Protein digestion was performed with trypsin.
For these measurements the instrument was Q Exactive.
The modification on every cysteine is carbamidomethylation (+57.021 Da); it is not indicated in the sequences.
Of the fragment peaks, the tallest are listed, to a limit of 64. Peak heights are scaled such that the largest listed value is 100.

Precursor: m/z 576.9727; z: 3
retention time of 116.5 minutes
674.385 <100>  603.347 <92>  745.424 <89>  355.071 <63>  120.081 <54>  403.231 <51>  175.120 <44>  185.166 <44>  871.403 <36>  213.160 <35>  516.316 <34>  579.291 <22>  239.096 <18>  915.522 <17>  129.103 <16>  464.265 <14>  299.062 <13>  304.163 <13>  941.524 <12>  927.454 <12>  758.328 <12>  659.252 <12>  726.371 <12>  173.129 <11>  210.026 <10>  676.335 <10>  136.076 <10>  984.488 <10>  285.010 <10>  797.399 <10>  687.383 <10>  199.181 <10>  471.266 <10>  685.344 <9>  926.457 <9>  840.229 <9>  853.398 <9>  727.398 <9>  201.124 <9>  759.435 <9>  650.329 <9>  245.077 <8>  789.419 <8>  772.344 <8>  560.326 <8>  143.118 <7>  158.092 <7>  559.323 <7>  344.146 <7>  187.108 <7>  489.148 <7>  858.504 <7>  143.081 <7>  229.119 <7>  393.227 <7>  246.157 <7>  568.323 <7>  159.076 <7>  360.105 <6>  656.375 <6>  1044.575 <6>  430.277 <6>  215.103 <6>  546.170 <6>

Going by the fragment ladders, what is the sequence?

Neutral mass 1727.896 Da (precursor m/z 576.9727, 3+).

y ions, from the C-terminus, starting at water plus a proton (19.018):
y1 175.120: +156.102 = R
y2 304.163: +129.043 = E
y3 403.231: +99.068 = V
y4 516.316: +113.085 = L/I
y5 603.347: +87.031 = S
y6 674.385: +71.038 = A
y7 745.424: +71.039 = A
y8 858.504: +113.080 = L/I
y9 915.522: +57.018 = G
y10 1044.575: +129.053 = E
Whole peptide (MH+) minus the last y ion: 684.33 = an unresolved gap

b ions in order from the N-terminus, measured from a proton (1.007):
b2 213.160: +212.153 = possibly L/I + V
b? 685.344: +472.184 = an unresolved gap
b? 871.403: +186.059 = possibly A + D, or E + G
b? 984.488: +113.085 = L/I

The steps fix [gap 212.153][gap 472.184]EGLAASLVER, where a mass stands for residues that they leave open. Leu and Ile weigh the same, so both are written L.

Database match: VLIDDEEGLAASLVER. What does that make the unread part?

VL weighs 212.152, for the gap of 212.153.
IDDE weighs 472.181, for the gap of 472.184.
The whole peptide comes to 1727.894 Da, against 1727.896 measured.

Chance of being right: 99%
Ions assigned:
175.120 → y1
304.163 → y2
403.231 → y3
516.316 → y4
603.347 → y5
674.385 → y6
745.424 → y7
858.504 → y8
915.522 → y9
1044.575 → y10
213.160 → b2
685.344 → b6
871.403 → b8
984.488 → b9
158.092 → y1-17
656.375 → y6-18
853.398 → b8-18
185.166 → a2
143.081 → int AA
159.076 → int AS
173.129 → int SL-28
201.124 → int SL
229.119 → int ID
245.077 → int DE
344.146 → int IDD
360.105 → int DDE
489.148 → int DDEE
Further peaks fit a co-eluting peptide: DFGKDIIPYIVQHGK (3+, m/z 577.31): y5 568.323, b6 676.335, b7 789.419, y8 941.524